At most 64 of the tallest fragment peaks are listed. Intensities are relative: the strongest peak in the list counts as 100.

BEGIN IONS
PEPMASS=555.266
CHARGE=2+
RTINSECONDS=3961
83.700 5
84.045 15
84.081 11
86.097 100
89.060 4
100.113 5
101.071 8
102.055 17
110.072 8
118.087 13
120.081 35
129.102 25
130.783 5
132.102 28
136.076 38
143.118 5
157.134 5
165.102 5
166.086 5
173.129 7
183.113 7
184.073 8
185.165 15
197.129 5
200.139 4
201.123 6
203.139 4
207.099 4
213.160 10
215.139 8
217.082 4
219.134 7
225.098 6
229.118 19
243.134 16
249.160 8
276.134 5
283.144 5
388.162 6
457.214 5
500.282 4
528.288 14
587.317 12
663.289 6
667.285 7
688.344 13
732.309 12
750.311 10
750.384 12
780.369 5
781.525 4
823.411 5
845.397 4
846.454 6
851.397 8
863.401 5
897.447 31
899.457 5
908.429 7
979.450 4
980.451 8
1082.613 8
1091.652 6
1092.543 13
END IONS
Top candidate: SHYFQSLEV
Confidence: high
Modifications: none
Molecular formula: C51H72N12O16
Matched intensity: 41%
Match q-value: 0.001
Source protein: Zinc finger SWIM domain-containing protein 1 (ZSWIM1, Q9BR11)
Residues: 252-260
Measured neutral mass: 1108.517 Da
Order taken from the database: S1-H2, F4-Q5, S6-L7
Marked peaks:
ion	m/z
y(1)	118.087
b(2)	225.098
b(3)	388.162
b(5)	663.289
b(7)	863.401
y(2)-H2O	229.118
b(6)-H2O	732.309
b(7)-H2O	845.397
immonium E-H2O	84.045
immonium L/I	86.097
immonium Q	101.071
immonium E	102.055
immonium H	110.072
immonium F	120.081
immonium Y	136.076

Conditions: Sample species: Homo sapiens. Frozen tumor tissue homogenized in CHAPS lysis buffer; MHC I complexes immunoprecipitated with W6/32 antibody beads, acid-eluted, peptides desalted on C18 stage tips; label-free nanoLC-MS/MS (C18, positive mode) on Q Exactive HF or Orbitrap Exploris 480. Experimental condition: material: lung tumor tissue; clinical group: non-small cell lung carcinoma; extract: MHC class I immunoprecipitation (W6/32), eluted peptides. Digestion protocol: none (no protease).